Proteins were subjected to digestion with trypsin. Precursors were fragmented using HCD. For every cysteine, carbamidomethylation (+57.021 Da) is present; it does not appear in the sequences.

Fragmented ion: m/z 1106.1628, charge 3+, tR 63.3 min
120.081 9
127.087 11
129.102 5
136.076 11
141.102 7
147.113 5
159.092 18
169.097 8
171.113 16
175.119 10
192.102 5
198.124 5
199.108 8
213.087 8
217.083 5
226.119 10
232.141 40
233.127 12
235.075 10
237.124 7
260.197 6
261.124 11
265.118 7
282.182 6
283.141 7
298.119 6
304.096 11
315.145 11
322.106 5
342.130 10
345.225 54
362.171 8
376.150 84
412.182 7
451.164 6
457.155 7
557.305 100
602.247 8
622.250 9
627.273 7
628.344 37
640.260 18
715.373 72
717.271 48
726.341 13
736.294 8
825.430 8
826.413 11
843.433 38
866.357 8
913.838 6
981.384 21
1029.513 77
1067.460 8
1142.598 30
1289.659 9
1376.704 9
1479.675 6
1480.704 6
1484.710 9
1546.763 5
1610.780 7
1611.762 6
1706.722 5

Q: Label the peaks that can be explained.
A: y5 = 557.305; internal PYD = 376.150; y9 = 1029.513; y7 = 715.373; y3 = 345.225; internal PYDPED = 717.271; y2 = 232.141; y8 = 843.433; y6 = 628.344; y10 = 1142.598; b8 = 981.384; b5 = 640.260; imm(W) = 159.092; internal IG = 171.113; internal PY-28 = 233.127; internal PY = 261.124; imm(Y) = 136.076; internal SM[Oxidation]S-18 = 304.096; y8-17 = 826.413; internal WQ = 315.145; internal DPE = 342.130; y1 = 175.119; internal SM[Oxidation] = 235.075; y12 = 1376.704; imm(F) = 120.081; b5-18 = 622.250; y11 = 1289.659; internal AP = 169.097; internal PYDPE = 602.247; internal TP = 199.108; internal DP = 213.087; b3 = 362.171; b7 = 866.357; internal PGQ = 283.141; b2 = 265.118; internal DPED = 457.155; a2 = 237.124; internal PGQE = 412.182; internal PGQETN = 627.273; internal AP-28 = 141.102; internal SM[Oxidation]S = 322.106; y14-64 = 1546.763; b15 = 1706.722

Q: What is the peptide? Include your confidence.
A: YTPYDPEDPGQETNVSM[Oxidation]SFIWQSAPDIGR (confidence 99%)

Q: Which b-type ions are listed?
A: b2, b3, b5, b7, b8 and b15.